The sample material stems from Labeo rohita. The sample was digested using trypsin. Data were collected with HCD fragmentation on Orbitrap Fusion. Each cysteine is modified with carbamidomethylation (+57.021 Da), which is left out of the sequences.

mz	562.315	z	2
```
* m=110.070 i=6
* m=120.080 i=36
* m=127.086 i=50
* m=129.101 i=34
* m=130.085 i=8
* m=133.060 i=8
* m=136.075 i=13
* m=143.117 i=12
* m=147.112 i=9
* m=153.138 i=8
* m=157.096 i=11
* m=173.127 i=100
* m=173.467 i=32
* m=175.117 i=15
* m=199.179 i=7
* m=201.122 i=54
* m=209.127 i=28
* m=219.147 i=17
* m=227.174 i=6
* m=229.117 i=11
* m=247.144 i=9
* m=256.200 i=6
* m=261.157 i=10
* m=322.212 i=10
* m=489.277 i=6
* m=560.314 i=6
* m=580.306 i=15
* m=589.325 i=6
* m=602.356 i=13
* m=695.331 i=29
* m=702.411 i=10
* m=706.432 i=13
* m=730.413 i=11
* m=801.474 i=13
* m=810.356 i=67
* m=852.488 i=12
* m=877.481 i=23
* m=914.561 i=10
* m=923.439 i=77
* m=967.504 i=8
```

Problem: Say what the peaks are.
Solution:
120.080,imm. F
175.117,y1
219.147,a2
247.144,b2
489.277,y4
602.356,y5
730.413,y6
877.481,y7

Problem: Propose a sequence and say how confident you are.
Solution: VFFQLQSVR
Conf.: very high, 99%
Other contenders: nothing close
Probably mixed in: SLLDDELYR/2 at m/z 562.29, with b2 201.122, y4 580.306, y5 695.331, y6 810.356, y7 923.439